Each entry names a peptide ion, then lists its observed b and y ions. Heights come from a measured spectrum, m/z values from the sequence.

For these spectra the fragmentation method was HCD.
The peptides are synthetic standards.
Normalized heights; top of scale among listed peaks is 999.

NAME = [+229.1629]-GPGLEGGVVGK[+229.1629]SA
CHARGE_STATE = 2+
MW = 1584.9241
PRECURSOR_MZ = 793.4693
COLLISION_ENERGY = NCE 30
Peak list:
287.192,979 [b1]
384.244,60 [b2]
441.266,250 [b3]
534.345,180 [y3]
554.350,490 [b4]
591.366,919 [y4]
650.377,320 [y12^2+]
683.393,829 [b5]
690.435,569 [y5]
705.429,999 [b11^2+]
740.414,170 [b6]
748.945,509 [b12^2+]
789.503,120 [y6]
797.435,230 [b7]
846.525,160 [y7]
896.504,380 [b8]
903.546,719 [y8]
995.572,330 [b9]
1032.589,310 [y9]
1052.594,70 [b10]
1145.673,70 [y10]
1202.694,70 [y11]
1299.747,260 [y12]

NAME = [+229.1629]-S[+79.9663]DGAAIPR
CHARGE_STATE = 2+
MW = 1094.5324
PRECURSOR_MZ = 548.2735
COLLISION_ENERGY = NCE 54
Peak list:
175.119,999 [y1]
272.172,959 [y2]
385.256,80 [y3]
397.169,60 [b1]
456.293,90 [y4]
512.195,90 [b2]
527.330,40 [y5]
569.217,140 [b3]
584.352,450 [y6]
640.254,180 [b4]
699.378,30 [y7]
711.291,20 [b5]

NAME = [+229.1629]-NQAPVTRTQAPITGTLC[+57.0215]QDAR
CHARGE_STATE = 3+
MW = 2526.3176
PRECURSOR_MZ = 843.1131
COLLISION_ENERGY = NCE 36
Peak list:
175.119,166 [y1]
246.156,999 [y2]
344.213,125 [b1]
472.272,166 [b2]
498.793,83 [b7^2+]
543.309,291 [b3]
613.346,125 [b9^2+]
648.865,125 [b10^2+]
739.430,166 [b5]
753.933,125 [b12^2+]
804.457,83 [b13^2+]
832.968,83 [b14^2+]
840.478,42 [b6]
883.492,166 [b15^2+]
920.425,83 [y8]
940.034,83 [b16^2+]
993.015,208 [y18^2+]
1020.049,42 [b17^2+]
1021.473,166 [y9]
1028.534,125 [y19^2+]
1084.078,83 [b18^2+]
1092.563,83 [y20^2+]
1134.557,42 [y10]
1141.592,500 [b19^2+]
1177.110,83 [b20^2+]
1231.610,333 [y11]
1296.722,42 [b10]
1302.647,83 [y12]
1531.753,42 [y14]

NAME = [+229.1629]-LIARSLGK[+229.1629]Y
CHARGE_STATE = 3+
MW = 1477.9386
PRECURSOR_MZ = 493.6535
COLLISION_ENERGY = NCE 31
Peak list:
182.081,150 [y1]
342.242,779 [b4^2+]
343.254,320 [b1]
355.226,70 [y4^2+]
385.758,170 [b5^2+]
442.300,60 [b6^2+]
456.338,390 [b2]
470.811,50 [b7^2+]
476.793,60 [y6^2+]
512.311,130 [y7^2+]
527.375,250 [b3]
539.339,200 [y2]
568.853,380 [y8^2+]
596.361,999 [y3]
709.445,250 [y4]
796.477,340 [y5]

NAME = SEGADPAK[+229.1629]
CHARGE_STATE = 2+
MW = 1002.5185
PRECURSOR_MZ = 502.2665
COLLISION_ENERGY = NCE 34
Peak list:
217.082,290 [b2]
274.103,230 [b3]
330.200,50 [y4^2+]
345.140,70 [b4]
376.276,170 [y1]
394.229,30 [y6^2+]
447.313,90 [y2]
460.167,80 [b5]
544.366,999 [y3]
659.393,190 [y4]
730.430,30 [y5]
787.451,140 [y6]

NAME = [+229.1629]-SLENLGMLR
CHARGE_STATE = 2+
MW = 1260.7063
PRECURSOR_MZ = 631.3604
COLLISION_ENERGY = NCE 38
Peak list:
175.119,999 [y1]
288.203,160 [y2]
317.202,350 [b1]
419.243,40 [y3]
430.286,200 [b2]
476.265,120 [y4]
559.329,360 [b3]
589.349,110 [y5]
673.372,579 [b4]
703.392,300 [y6]
786.456,180 [b5]
832.435,150 [y7]
843.477,739 [b6]
945.519,160 [y8]
974.518,390 [b7]
1087.602,200 [b8]

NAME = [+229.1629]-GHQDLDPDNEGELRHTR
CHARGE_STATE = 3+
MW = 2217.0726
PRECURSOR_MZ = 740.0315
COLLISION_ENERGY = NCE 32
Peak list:
175.119,290 [y1]
276.167,40 [y2]
276.658,40 [b3^2+]
285.167,10 [y4^2+]
287.192,90 [b1]
334.172,240 [b4^2+]
341.709,120 [y5^2+]
390.714,20 [b5^2+]
413.226,150 [y3]
424.251,180 [b2]
434.741,150 [y7^2+]
448.227,140 [b6^2+]
499.262,20 [y8^2+]
552.309,110 [b3]
556.284,460 [y9^2+]
569.327,20 [y4]
613.797,20 [y10^2+]
662.324,999 [y11^2+]
667.336,330 [b4]
675.810,20 [b10^2+]
682.411,20 [y5]
719.837,10 [y12^2+]
776.379,80 [y13^2+]
780.420,70 [b5]
833.893,10 [y14^2+]
868.475,30 [y7]
895.447,679 [b6]
897.922,10 [y15^2+]
903.434,20 [b14^2+]
1022.488,40 [b16^2+]
1107.527,90 [b8]
1111.560,40 [y9]
1221.570,10 [b9]
1323.640,100 [y11]
1350.612,20 [b10]

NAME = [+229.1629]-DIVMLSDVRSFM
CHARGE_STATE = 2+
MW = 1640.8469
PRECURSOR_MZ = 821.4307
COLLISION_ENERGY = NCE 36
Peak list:
150.058,20 [y1]
297.127,30 [y2]
345.197,380 [b1]
458.281,240 [b2]
557.350,270 [b3]
629.855,100 [b9^2+]
639.328,999 [y5]
673.371,20 [b10^2+]
688.390,270 [b4]
746.905,30 [b11^2+]
754.355,20 [y6]
801.474,120 [b5]
841.387,30 [y7]
888.506,40 [b6]
954.471,50 [y8]
1003.533,390 [b7]
1085.512,110 [y9]
1184.580,80 [y10]
1297.664,70 [y11]

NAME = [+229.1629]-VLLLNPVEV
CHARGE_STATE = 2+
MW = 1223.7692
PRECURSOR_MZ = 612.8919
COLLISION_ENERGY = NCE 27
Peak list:
247.129,60 [y2]
442.323,20 [b2]
443.250,120 [y4]
555.407,80 [b3]
557.293,10 [y5]
668.491,150 [b4]
782.534,999 [b5]
978.655,170 [b7]
1107.698,10 [b8]

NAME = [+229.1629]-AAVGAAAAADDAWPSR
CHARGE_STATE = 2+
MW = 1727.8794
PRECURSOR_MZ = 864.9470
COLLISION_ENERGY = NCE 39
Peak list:
175.119,210 [y1]
301.207,490 [b1]
359.204,300 [y3]
372.244,689 [b2]
471.313,330 [b3]
528.334,230 [b4]
545.283,90 [y4]
599.371,250 [b5]
616.320,999 [y5]
670.409,250 [b6]
731.347,410 [y6]
741.446,220 [b7]
812.483,110 [b8]
846.374,30 [y7]
883.520,50 [b9]
917.411,40 [y8]
988.448,40 [y9]
998.547,80 [b10]
1059.485,50 [y10]
1113.574,150 [b11]
1130.522,80 [y11]
1184.611,80 [b12]
1201.560,30 [y12]
1258.581,140 [y13]
1357.650,60 [y14]
1370.690,20 [b13]
1428.687,60 [y15]

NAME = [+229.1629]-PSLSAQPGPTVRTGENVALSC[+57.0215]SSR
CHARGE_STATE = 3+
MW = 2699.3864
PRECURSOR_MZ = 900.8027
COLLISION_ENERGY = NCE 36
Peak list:
175.119,444 [y1]
414.255,111 [b2]
527.339,222 [b3]
596.246,111 [y5]
614.371,333 [b4]
685.408,444 [b5]
710.909,111 [b12^2+]
780.367,222 [y7]
813.467,999 [b6]
854.465,222 [b15^2+]
911.486,222 [b16^2+]
944.471,555 [y18^2+]
961.021,222 [b17^2+]
967.541,222 [b8]
993.478,333 [y9]
996.539,555 [b18^2+]
1044.019,333 [y20^2+]
1053.081,222 [b19^2+]
1087.535,444 [y21^2+]
1096.597,222 [b20^2+]
1144.077,111 [y22^2+]
1179.542,222 [y11]
1187.593,222 [y23^2+]
1280.590,333 [y12]

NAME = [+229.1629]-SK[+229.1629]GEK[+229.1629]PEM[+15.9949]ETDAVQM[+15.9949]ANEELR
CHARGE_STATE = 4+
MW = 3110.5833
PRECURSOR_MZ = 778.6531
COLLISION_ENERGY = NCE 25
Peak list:
288.203,100 [y2]
481.964,100 [b7^3+]
503.735,200 [y8^2+]
646.015,500 [b11^3+]
660.331,200 [y5]
669.694,599 [b12^3+]
702.717,999 [b13^3+]
731.368,300 [y6]
745.403,699 [b14^3+]
794.415,300 [b15^3+]
818.094,100 [b16^3+]
878.404,300 [y7]
942.136,100 [b19^3+]
968.519,100 [b11^2+]
1004.037,200 [b12^2+]
1006.462,400 [y8]
1053.571,300 [b13^2+]